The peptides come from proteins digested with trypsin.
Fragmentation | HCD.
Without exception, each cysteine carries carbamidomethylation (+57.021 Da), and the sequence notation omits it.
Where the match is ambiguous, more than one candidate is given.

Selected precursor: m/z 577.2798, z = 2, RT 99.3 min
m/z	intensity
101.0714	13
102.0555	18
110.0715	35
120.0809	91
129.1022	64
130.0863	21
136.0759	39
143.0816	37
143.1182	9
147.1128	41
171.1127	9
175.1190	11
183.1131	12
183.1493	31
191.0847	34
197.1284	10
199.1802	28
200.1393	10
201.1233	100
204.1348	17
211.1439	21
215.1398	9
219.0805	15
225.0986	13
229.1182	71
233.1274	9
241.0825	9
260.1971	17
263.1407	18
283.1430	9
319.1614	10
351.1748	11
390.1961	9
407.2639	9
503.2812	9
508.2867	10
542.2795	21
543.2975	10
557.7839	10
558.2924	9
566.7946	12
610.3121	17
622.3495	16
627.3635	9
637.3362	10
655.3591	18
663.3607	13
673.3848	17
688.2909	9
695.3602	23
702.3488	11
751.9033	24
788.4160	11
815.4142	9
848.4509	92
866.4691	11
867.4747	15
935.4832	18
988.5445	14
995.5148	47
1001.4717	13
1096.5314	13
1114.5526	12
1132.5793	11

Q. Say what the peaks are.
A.
* 147.1128 = y1
* 204.1348 = y2
* 319.1614 = y3
* 390.1961 = y4
* 503.2812 = y5
* 673.3848 = y7
* 788.4160 = y8
* 935.4832 = y9
* 219.0805 = b2
* 129.1022 = y1-H2O
* 130.0863 = y1-NH3
* 191.0847 = a2
* 120.0809 = imm(F)

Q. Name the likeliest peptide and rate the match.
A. SMFDGILADGK
Est. probability: 99%
Probably mixed in: VELGLSHFPESQFLK, 3+, precursor 577.64. Ions: b2 229.1182, y2 260.1971, y3 407.2639, y7 848.4509, y8 995.5148, y9 1132.5793